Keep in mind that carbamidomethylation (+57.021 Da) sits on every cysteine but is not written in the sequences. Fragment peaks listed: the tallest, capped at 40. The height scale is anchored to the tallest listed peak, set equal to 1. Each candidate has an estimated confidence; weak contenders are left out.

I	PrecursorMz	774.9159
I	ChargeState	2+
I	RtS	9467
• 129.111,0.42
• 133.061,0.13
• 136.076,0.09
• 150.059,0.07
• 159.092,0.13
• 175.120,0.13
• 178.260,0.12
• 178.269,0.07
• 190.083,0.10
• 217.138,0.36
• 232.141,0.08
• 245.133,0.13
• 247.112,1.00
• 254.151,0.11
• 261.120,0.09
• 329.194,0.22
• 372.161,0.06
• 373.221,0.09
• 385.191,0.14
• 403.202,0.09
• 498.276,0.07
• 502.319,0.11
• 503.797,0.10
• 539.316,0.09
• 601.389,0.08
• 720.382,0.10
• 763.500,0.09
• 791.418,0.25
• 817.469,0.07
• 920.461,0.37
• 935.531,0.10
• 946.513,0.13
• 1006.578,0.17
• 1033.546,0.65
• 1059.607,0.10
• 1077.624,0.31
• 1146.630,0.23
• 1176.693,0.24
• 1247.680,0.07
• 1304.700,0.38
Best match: MIGTILEANNFLGR (99%)
Mods: none | Formula: C68H113N19O20S | Theoretical neutral mass: 1547.8130 Da | Precursor error: +2.7 ppm | Intensity explained: 41% | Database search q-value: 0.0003 | Source protein: Large ribosomal subunit assembly factor BipA (typA, Q2K3C5) | Residues: 205-218 | Protein's organism: Rhizobium etli | Measured neutral mass: 1547.817 Da | Order not shown by the fragments: M1-I2, N9-L12
Ions assigned: 175.120 is y1, 217.138 is a2, 232.141 is y2, 245.133 is b2, 385.191 is b4-H2O, 403.202 is b4, 498.276 is b5-H2O, 720.382 is y6, 791.418 is y7, 920.461 is y8, 1033.546 is y9, 1146.630 is y10, 1247.680 is y11, 1304.700 is y12

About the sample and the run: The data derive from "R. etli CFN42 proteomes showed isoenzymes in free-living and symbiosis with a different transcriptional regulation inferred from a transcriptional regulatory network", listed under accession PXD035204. This one is from Rhizobium etli CFN 42. Experimental condition: strain: CFN42; material: free-living cells; setting: free-living culture; time: 6 h growth; medium: minimal medium with ammonium chloride and succinate. Protease: trypsin. Spectra were recorded on LTQ using HCD fragmentation.